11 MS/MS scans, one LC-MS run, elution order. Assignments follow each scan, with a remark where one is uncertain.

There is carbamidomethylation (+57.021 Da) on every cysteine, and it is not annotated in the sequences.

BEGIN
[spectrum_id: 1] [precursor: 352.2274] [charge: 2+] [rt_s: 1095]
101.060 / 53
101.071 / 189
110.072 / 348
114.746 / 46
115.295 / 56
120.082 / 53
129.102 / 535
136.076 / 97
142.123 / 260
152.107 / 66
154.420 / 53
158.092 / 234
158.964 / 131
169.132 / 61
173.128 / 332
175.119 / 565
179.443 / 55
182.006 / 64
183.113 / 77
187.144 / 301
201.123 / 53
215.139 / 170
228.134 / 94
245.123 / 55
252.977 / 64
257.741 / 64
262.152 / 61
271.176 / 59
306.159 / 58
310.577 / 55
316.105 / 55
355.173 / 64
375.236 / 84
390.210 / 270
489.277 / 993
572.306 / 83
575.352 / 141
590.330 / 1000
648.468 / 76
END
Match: KAASKAK
Certainty: strong, 90%
Share of listed intensity explained: 12%
Bond coverage: 2 of 6
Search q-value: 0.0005
Fragment annotation: 129.102 y(1)-H2O, 183.113 b(2)-NH3, 201.123 y(2)-NH3, 271.176 b(3), 575.352 y(6)

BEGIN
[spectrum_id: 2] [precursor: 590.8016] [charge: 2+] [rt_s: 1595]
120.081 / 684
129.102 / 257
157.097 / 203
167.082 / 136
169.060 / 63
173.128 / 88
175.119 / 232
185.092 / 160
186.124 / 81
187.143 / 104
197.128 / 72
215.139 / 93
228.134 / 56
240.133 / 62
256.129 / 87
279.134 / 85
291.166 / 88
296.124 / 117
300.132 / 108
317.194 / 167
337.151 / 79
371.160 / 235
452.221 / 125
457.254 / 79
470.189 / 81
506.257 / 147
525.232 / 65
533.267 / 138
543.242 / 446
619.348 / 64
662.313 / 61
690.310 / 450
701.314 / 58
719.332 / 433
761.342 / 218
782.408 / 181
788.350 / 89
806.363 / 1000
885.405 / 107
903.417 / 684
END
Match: ANNVYLSQSGK
Certainty: strong, 90%
Share of listed intensity explained: 13%
Bond coverage: 5 of 10
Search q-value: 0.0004
Fragment annotation: 129.102 y(1)-H2O, 169.060 b(2)-NH3, 186.124 y(2)-H2O, 291.166 y(3), 300.132 b(3), 506.257 y(5), 619.348 y(6), 782.408 y(7)

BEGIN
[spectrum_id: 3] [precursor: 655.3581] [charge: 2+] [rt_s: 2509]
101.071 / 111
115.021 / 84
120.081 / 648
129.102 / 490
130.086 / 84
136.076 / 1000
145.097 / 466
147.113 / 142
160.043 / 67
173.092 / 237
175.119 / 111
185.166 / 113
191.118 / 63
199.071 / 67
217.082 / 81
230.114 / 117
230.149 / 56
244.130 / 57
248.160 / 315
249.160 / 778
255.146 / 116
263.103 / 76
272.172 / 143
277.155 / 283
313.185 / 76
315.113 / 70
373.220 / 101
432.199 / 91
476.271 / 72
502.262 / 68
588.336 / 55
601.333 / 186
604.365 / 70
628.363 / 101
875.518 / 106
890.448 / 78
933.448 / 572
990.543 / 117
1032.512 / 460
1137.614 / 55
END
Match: TAFDTGIKLDTK
Certainty: very strong, 99%
Share of listed intensity explained: 36%
Bond coverage: 7 of 11
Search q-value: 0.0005
Fragment annotation: 120.081 Imm-F, 129.102 y(1)-H2O, 130.086 y(1)-NH3, 145.097 a(2), 147.113 y(1), 173.092 b(2), 230.149 y(2)-H2O, 248.160 y(2), 476.271 y(4), 604.365 y(5), 875.518 y(8), 990.543 y(9), 1137.614 y(10)

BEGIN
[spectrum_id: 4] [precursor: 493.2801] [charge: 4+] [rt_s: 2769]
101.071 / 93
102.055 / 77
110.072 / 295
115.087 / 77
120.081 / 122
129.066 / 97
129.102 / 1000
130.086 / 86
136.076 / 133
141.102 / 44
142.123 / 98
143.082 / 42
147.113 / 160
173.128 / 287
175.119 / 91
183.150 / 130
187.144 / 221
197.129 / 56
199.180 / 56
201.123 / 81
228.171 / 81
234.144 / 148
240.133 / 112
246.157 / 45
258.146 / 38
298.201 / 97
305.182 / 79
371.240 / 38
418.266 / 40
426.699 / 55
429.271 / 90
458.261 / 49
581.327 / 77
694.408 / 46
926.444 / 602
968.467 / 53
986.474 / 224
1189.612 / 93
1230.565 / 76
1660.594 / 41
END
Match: ITVKEPLGAETHLYLASK
Certainty: strong, 90%
Share of listed intensity explained: 50%
Bond coverage: 7 of 17
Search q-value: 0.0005
Fragment annotation: 102.055 Imm-E, 110.072 Imm-H, 129.102 y(1)-H2O, 130.086 y(1)-NH3, 136.076 Imm-Y, 147.113 y(1), 187.144 a(2), 197.129 b(2)-H2O, 201.123 y(4)-NH3++, 234.144 y(2), 305.182 y(3), 418.266 y(4), 458.261 internal TVKE, 581.327 y(5), 694.408 y(6), 1189.612 y(11)

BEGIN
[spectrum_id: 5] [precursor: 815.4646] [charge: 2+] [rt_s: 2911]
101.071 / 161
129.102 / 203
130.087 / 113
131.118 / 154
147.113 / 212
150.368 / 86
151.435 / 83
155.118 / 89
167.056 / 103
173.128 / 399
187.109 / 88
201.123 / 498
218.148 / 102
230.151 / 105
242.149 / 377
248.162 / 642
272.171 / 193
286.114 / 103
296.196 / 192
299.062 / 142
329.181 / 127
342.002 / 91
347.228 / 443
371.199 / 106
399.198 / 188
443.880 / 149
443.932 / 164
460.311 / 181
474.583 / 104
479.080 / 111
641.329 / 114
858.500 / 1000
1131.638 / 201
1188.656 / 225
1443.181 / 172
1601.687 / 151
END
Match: ISLQGSSVGGGNIIVTK
Certainty: very strong, 99%
Share of listed intensity explained: 70%
Bond coverage: 8 of 16
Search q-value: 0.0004
Fragment annotation: 101.071 Imm-Q, 129.102 y(1)-H2O, 130.087 y(1)-NH3, 147.113 y(1), 173.128 a(2), 187.109 internal SV, 201.123 b(2), 230.151 y(2)-H2O, 242.149 internal LQ, 248.162 y(2), 286.114 internal GGGN, 296.196 b(3)-H2O, 329.181 internal SLQ, 347.228 y(3), 460.311 y(4), 858.500 y(9), 1131.638 y(12), 1188.656 y(13)

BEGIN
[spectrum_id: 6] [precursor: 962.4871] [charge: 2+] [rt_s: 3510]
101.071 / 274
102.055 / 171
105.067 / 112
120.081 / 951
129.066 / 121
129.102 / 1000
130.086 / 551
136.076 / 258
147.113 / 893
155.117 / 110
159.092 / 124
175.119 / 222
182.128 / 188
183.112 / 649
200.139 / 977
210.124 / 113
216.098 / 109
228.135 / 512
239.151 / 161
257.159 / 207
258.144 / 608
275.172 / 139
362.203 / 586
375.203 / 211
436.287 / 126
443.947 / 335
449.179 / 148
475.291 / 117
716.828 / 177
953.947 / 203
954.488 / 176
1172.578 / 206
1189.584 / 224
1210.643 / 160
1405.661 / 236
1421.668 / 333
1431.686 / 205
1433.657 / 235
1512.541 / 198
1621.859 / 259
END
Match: QVFFGIRPEDMELSQK
Certainty: strong, 90%
Share of listed intensity explained: 64%
Bond coverage: 6 of 15
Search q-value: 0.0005
Fragment annotation: 101.071 a(1), 102.055 Imm-E, 120.081 Imm-F, 129.102 y(1)-H2O, 130.086 y(1)-NH3, 147.113 y(1), 200.139 a(2), 210.124 b(2)-H2O, 216.098 internal SQ, 228.135 b(2), 257.159 y(2)-H2O, 258.144 y(2)-NH3, 275.172 y(2), 362.203 y(3), 375.203 b(3), 475.291 y(4), 716.828 b(12)-NH3++, 1172.578 b(10)-NH3, 1431.686 b(12)-H2O

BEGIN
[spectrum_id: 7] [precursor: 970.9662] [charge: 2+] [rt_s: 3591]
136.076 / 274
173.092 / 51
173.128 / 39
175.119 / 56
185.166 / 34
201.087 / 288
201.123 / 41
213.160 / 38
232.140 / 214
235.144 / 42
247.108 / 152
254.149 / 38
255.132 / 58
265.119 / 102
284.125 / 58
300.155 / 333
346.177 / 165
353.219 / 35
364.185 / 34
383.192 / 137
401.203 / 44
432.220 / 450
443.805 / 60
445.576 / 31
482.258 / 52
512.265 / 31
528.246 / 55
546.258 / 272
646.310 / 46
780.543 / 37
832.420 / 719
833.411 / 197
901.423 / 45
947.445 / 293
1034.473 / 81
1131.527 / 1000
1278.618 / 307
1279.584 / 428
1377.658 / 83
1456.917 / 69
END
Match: EAVYTVFPSDSVVDAEGR
Certainty: moderate, 75%
Competing matches: EAVTYVFPSDSVVDAEGR - very weak, 20%
The order of two neighbouring residues is in doubt.
Fragment annotation for the leading candidate: 136.076 Imm-Y, 173.092 a(2), 173.128 internal TV-CO, 175.119 y(1), 201.087 b(2), 201.123 internal TV, 232.140 y(2), 247.108 internal YT-H2O, 265.119 internal YT, 300.155 b(3), 346.177 internal VYT-H2O, 364.185 internal VYT, 401.203 internal DSVV, 432.220 y(4), 546.258 b(5)-H2O, 646.310 y(6), 832.420 y(8), 947.445 y(9), 1034.473 y(10), 1131.527 y(11), 1377.658 y(13)

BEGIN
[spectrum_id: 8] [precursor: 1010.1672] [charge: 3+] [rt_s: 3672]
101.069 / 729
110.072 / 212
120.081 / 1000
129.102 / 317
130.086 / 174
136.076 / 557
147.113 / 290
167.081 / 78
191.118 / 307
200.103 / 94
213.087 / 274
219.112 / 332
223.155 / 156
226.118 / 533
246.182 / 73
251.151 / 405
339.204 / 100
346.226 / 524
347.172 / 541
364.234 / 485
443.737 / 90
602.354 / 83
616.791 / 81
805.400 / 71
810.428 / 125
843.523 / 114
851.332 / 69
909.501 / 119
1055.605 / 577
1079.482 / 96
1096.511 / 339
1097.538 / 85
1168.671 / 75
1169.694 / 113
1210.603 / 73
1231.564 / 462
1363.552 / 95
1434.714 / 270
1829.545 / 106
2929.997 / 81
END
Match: HLIPFYSDSNGIYSPQIYQNTSEQVK
Certainty: strong, 90%
Share of listed intensity explained: 59%
Bond coverage: 8 of 25
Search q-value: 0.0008
Fragment annotation: 110.072 Imm-H, 120.081 Imm-F, 129.102 y(1)-H2O, 130.086 y(1)-NH3, 136.076 Imm-Y, 147.113 y(1), 223.155 a(2), 226.118 internal PQ, 246.182 y(2), 251.151 b(2), 339.204 internal PQI, 346.226 b(3)-H2O, 364.234 b(3), 805.400 y(7), 1079.482 y(9)-NH3, 1096.511 y(9), 1231.564 b(11), 1434.714 y(12)

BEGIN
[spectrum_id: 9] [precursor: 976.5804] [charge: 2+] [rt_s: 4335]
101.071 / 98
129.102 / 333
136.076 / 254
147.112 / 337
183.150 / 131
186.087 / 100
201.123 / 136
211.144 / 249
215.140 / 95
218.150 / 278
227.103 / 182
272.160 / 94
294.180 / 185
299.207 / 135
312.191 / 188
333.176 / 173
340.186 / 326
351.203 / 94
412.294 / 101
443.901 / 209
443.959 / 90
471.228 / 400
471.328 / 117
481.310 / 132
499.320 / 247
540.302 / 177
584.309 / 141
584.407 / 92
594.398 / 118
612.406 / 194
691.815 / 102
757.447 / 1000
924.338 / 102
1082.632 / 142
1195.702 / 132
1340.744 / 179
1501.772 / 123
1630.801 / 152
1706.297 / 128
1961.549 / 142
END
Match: KGITVLPEIMIPLTIDAK
Certainty: strong, 90%
Share of listed intensity explained: 78%
Bond coverage: 8 of 17
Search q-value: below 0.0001
Fragment annotation: 129.102 y(1)-H2O, 147.112 y(1), 183.150 internal LP-CO, 201.123 y(2)-NH3, 211.144 internal LP, 215.140 internal IT, 218.150 y(2), 227.103 internal PE, 272.160 internal GIT, 294.180 internal PLT-H2O, 299.207 b(3), 312.191 internal PLT, 333.176 y(3), 340.186 internal LPE, 471.228 internal PEIM, 471.328 a(5), 481.310 b(5)-H2O, 499.320 b(5), 540.302 internal PLTID, 584.309 internal PEIMI, 584.407 a(6), 594.398 b(6)-H2O, 612.406 b(6), 757.447 y(7), 1082.632 b(10), 1195.702 b(11), 1340.744 y(12)

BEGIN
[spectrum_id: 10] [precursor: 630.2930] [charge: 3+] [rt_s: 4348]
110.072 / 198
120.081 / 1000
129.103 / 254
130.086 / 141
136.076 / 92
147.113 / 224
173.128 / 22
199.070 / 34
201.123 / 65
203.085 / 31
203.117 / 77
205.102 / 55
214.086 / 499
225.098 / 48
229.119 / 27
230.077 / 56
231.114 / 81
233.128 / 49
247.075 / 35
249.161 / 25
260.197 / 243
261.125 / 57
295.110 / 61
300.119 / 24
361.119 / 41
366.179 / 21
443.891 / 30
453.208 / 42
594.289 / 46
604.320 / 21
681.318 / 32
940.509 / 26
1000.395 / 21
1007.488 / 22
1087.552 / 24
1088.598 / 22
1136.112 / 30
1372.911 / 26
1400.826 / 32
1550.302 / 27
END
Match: FM[Oxidation]MDNFFSHIDIDLK
Certainty: strong, 85%
Share of listed intensity explained: 66%
Bond coverage: 4 of 14
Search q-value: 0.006
Fragment annotation: 110.072 Imm-H, 120.081 Imm-F, 129.103 y(1)-H2O, 130.086 y(1)-NH3, 147.113 y(1), 201.123 internal ID-CO, 225.098 internal SH, 229.119 internal ID, 230.077 internal DN, 231.114 b(2)-CH4SO, 247.075 internal MD, 260.197 y(2), 295.110 b(2), 361.119 internal MDN, 366.179 internal HID, 453.208 internal SHID, 940.509 y(8)

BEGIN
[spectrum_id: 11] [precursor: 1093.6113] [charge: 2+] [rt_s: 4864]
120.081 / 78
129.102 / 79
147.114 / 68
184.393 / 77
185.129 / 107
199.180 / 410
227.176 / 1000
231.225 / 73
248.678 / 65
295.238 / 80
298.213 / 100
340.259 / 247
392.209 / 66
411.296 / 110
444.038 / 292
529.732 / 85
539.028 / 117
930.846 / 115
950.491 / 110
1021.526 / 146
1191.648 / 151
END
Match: LLLLADDGALGIACITALSSAK
Certainty: strong, 90%
Share of listed intensity explained: 73%
Bond coverage: 7 of 21
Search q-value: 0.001
Fragment annotation: 129.102 y(1)-H2O, 147.114 y(1), 185.129 internal LA, 199.180 a(2), 227.176 b(2), 298.213 internal LLA, 340.259 b(3), 392.209 y(4), 411.296 internal LLLA, 950.491 y(9), 1021.526 y(10), 1191.648 y(12)

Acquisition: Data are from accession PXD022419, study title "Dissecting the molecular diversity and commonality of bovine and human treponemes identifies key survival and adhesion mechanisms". Experimental condition: material: cell pellet. Digestion of the proteins employed trypsin. Which instrument? Q Exactive.